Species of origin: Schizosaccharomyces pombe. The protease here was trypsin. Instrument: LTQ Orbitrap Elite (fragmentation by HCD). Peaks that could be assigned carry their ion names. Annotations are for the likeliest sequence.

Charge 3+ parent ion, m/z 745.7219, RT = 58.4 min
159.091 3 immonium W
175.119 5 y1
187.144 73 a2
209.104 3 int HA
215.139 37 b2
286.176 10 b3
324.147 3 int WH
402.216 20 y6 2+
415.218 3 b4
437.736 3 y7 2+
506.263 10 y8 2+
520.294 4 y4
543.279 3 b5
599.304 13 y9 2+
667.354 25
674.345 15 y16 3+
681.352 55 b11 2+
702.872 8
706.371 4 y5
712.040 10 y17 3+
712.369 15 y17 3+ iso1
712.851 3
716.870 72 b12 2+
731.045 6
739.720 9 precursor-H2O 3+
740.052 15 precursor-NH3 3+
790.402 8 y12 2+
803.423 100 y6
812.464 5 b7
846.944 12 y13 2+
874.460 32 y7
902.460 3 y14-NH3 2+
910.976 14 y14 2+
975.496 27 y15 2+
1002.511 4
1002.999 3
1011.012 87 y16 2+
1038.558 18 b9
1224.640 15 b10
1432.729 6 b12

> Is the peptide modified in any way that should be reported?
None.

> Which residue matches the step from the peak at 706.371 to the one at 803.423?
It works out to 97.052, which fits proline (P) (residue mass 97.053).

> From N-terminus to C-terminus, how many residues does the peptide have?
18 residues long.

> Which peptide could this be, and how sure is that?
TLAEQIRPEWHAPWTLMR 0.99